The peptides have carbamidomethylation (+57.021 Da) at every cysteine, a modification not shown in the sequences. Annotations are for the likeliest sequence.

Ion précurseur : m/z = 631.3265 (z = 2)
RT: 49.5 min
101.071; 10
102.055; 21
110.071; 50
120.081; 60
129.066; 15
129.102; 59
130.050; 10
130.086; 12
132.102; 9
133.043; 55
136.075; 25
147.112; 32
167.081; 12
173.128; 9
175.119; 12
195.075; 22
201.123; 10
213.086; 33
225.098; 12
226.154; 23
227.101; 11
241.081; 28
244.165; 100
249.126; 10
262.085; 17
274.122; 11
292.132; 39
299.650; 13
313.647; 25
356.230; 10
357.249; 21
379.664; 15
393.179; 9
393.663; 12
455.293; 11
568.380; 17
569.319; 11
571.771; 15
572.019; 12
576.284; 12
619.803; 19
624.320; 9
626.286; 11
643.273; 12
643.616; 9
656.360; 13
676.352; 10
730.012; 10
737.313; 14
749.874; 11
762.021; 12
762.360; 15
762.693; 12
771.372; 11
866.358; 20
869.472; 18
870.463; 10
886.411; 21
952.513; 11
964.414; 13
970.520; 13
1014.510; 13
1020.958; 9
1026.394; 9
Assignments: 132.102 y(1) +L, 292.132 y(2) +C, 393.179 y(3) +T, 356.230 b(3) +KQV, 455.293 b(4) +V, 568.380 b(5) +I, 869.472 b(8) +DGE, 970.520 b(9) +T, 274.122 y(2)-H2O, 952.513 b(9)-H2O, 101.071 immonium Q, 102.055 immonium E, 133.043 immonium C(cam)
Top hit: KQVVIDGETCL (confidence 90%)
PTMs: only the fixed ones
Elemental formula: C53H92N14O19S
Theoretical neutral mass: 1260.6384 Da
Share of listed intensity explained: 20%
Cleavages seen: 6 of 10
Precursor neutral mass: 1260.638 Da
Specificity: one end was not made by the enzyme
Residues the ladder does not order: K1-V3, D6-E8

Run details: The sample derives from Homo sapiens. Conditions of this sample: material: cells; treatment: bait: FLAG-S-USP46; extract: tandem affinity purification (anti-FLAG then S-protein). The digest was prepared with trypsin. MS instrument: Q Exactive | fragmentation: HCD.